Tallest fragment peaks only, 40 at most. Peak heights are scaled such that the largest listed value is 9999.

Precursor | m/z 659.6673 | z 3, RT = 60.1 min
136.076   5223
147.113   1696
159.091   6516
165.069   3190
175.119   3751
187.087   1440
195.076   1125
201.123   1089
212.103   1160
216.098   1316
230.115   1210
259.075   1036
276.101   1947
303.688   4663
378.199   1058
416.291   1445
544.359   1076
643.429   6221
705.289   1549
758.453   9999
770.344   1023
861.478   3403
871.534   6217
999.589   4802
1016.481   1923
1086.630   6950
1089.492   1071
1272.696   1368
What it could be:
1) M(+15.99)QTQEAWSQIDVQLKR | 99%
Chemical formula: C84H137N25O28S
Share of listed intensity explained: 68%
Bonds covered: 10 of 15
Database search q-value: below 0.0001
Protein: LemA family protein (lemA, Q93D94)
Residues: 29-44
Taxon: Streptococcus mutans
Order not shown by the fragments: M1-Q2, T3-A6, L14-K15
Identified fragments: 159.091 = W immonium; 175.119 = y1; 212.103 = b2-CH4SO; 216.098 = SQ internal; 230.115 = QT internal; 259.075 = b2-NH3; 276.101 = b2; 416.291 = y3; 544.359 = y4; 643.429 = y5; 705.289 = b6; 758.453 = y6; 871.534 = y7; 999.589 = y8; 1086.630 = y9; 1272.696 = y10

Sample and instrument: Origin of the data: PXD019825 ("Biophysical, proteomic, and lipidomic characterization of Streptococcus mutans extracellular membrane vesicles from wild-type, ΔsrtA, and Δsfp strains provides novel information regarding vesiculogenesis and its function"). organism=Streptococcus mutans serotype C. Experimental condition: material: cytoplasmic membrane; medium: Terleckyj defined medium; genotype: wild type. Digestion of the proteins employed trypsin. Instrument of acquisition: Q Exactive HF.